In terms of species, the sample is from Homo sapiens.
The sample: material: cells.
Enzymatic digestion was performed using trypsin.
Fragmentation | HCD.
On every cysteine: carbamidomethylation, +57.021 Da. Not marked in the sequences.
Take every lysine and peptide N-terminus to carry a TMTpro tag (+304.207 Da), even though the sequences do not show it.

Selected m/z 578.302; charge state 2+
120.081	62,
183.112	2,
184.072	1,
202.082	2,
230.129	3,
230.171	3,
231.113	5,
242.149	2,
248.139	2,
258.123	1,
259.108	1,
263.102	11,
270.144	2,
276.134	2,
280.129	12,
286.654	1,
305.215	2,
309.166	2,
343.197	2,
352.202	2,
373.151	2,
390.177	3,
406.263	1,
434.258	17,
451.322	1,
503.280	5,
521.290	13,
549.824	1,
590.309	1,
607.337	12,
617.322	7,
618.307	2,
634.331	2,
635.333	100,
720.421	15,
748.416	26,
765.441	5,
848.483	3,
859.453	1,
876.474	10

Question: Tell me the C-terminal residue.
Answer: The residue is asparagine (N).

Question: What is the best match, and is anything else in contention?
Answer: ESNIQFN
Est. probability: 0.95
Other possibilities: none found

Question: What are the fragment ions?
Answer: imm(F) = 120.081; internal SN-H2O = 184.072; internal SN = 202.082; internal IQ = 242.149; internal QF-CO = 248.139; y2-NH3 = 263.102; internal QF = 276.134; y2 = 280.129; whole tag = 305.215; y3-H2O = 390.177; a1 = 406.263; b1 = 434.258; b2-H2O = 503.280; b2 = 521.290; a3 = 607.337; b3-H2O = 617.322; b3-NH3 = 618.307; b3 = 635.333; a4 = 720.421; b4 = 748.416; a5 = 848.483; b5-NH3 = 859.453; b5 = 876.474